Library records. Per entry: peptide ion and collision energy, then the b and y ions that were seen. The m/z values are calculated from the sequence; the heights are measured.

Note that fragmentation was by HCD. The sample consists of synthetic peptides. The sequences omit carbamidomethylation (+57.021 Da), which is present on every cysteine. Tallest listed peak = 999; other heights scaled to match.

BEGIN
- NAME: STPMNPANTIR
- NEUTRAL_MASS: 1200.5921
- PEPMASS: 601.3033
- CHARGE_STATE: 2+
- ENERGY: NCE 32
# Peak m/z, height, assignment
175.119, 80, y1
189.087, 80, b2
288.203, 30, y2
336.195, 40, y6++
389.251, 30, y3
393.217, 60, y7++
503.294, 40, y4
507.263, 390, y9++
574.331, 60, y5
671.383, 999, y6
785.426, 769, y7
916.467, 270, y8
1013.520, 380, y9
END

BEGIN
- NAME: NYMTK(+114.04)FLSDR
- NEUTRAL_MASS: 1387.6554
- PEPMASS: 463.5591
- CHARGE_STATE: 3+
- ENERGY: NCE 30
# Peak m/z, height, assignment
175.119, 290, y1
189.093, 20, y3++
278.114, 210, b2
290.146, 80, y2
319.169, 20, y5++
377.178, 999, y3
409.154, 120, b3
440.238, 80, y6++
490.262, 689, y4
490.762, 140, y7++
510.202, 40, b4
556.282, 80, y8++
637.330, 779, y5
637.814, 40, y9++
879.468, 140, y6
980.516, 100, y7
END

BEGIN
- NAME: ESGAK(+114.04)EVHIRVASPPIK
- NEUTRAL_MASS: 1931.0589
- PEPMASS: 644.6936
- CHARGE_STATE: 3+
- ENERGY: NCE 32
# Peak m/z, height, assignment
147.113, 789, y1
217.082, 140, b2
260.197, 70, y2
357.250, 140, y3
434.274, 120, y8++
454.302, 450, y4
490.816, 170, y9++
559.346, 470, y10++
608.880, 460, y11++
673.401, 999, y12++
739.889, 250, b13++
788.416, 90, b14++
794.470, 619, y13++
829.989, 170, y14++
858.499, 529, y15++
902.015, 150, y16++
END

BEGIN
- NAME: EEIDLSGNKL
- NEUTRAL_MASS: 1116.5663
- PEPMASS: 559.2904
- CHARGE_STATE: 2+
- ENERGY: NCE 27
# Peak m/z, height, assignment
132.102, 70, y1
259.092, 500, b2
260.197, 110, y2
372.177, 50, b3
374.240, 40, y3
430.248, 110, y8++
431.261, 350, y4
487.203, 110, b4
518.293, 979, y5
600.288, 40, b5
631.377, 470, y6
687.320, 10, b6
746.404, 999, y7
859.488, 609, y8
986.479, 20, b9
988.531, 40, y9
END

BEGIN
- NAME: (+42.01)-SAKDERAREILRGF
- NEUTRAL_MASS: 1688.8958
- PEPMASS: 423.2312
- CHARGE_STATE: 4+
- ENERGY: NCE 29
# Peak m/z, height, assignment
373.224, 40, y9+++
416.239, 999, y10+++
444.209, 180, b4
454.581, 50, y11+++
481.283, 10, y8++
492.293, 30, y4
497.279, 100, y12+++
520.958, 270, y13+++
END

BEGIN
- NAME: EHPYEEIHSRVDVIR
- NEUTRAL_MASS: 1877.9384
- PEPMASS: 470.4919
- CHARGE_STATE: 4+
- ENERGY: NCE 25
# Peak m/z, height, assignment
267.109, 160, b2
327.858, 40, y8+++
365.552, 60, y9+++
387.271, 20, y3
422.754, 50, y7++
491.283, 120, y8++
505.935, 20, y12+++
538.286, 999, y13+++
547.825, 40, y9++
612.346, 50, y10++
676.868, 150, y11++
758.399, 130, y12++
785.310, 20, b6
END

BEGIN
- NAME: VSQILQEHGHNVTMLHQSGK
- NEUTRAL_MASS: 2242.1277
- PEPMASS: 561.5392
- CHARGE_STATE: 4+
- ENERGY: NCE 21
# Peak m/z, height, assignment
187.108, 277, b2
315.166, 92, b3
419.225, 15, y4
428.250, 61, b4
482.574, 15, y13+++
525.596, 46, b14+++
541.334, 31, b5
556.284, 46, y5
557.787, 261, y10++
568.274, 154, y15+++
605.969, 569, y16+++
622.313, 15, b11++
643.664, 645, y17+++
654.828, 31, y12++
669.368, 31, y6
680.674, 461, b18+++
686.350, 753, y18+++
715.360, 999, y19+++
723.357, 15, y13++
787.891, 31, b14++
800.408, 15, y7
851.908, 31, y15++
901.456, 31, y8
908.450, 46, y16++
964.992, 15, y17++
END

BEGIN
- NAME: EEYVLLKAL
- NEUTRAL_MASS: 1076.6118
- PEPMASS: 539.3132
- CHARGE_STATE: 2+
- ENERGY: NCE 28
# Peak m/z, height, assignment
132.102, 250, y1
203.139, 250, y2
259.092, 490, b2
328.739, 30, y6++
331.234, 649, y3
410.271, 50, y7++
422.156, 230, b3
444.318, 539, y4
521.224, 90, b4
557.402, 999, y5
634.308, 70, b5
656.471, 420, y6
747.392, 40, b6
819.534, 380, y7
946.524, 80, b8
END

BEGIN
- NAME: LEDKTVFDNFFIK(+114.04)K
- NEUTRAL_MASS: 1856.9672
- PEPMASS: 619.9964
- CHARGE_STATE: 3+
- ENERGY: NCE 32
# Peak m/z, height, assignment
147.113, 140, y1
243.134, 250, b2
358.161, 70, b3
389.251, 769, y2
474.737, 80, b8++
486.256, 50, b4
502.335, 649, y3
587.304, 90, b5
605.293, 80, b10++
649.403, 999, y4
686.372, 170, b6
796.472, 270, y5
808.428, 90, y12++
833.440, 60, b7
872.949, 90, y13++
910.515, 140, y6
948.467, 200, b8
1025.542, 90, y7
1062.510, 240, b9
1172.610, 110, y8
1209.579, 60, b10
END

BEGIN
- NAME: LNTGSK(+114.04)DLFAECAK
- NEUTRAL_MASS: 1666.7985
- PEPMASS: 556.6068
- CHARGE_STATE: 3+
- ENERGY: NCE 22
# Peak m/z, height, assignment
147.113, 20, y1
218.150, 20, y2
228.134, 300, b2
289.634, 40, y5++
329.182, 80, b3
363.168, 210, y6++
378.181, 60, y3
415.704, 30, b7++
419.710, 40, y7++
472.246, 90, b8++
473.235, 20, b5
507.223, 210, y4
545.780, 60, b9++
578.260, 649, y5
581.299, 20, b10++
598.292, 40, y9++
641.808, 60, y10++
670.319, 290, y11++
715.373, 20, b6
720.843, 999, y12++
725.329, 639, y6
777.865, 370, y13++
830.400, 90, b7
838.413, 60, y7
943.484, 100, b8
953.440, 70, y8
END

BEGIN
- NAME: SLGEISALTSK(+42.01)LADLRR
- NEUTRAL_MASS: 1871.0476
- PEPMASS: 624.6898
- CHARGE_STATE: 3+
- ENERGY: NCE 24
# Peak m/z, height, assignment
201.123, 100, b2
258.145, 30, b3
387.187, 40, b4
500.271, 10, b5
551.322, 20, y9++
607.864, 30, y10++
643.383, 50, y11++
686.899, 260, y12++
743.452, 220, y6
807.962, 80, y14++
836.473, 999, y15++
END

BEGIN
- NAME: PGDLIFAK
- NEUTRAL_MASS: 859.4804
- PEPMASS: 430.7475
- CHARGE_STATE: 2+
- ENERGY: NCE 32
# Peak m/z, height, assignment
147.113, 769, y1
155.081, 240, b2
218.150, 579, y2
270.108, 879, b3
365.218, 879, y3
383.193, 719, b4
478.302, 210, y4
496.277, 320, b5
591.386, 230, y5
643.345, 80, b6
706.413, 210, y6
763.435, 999, y7
END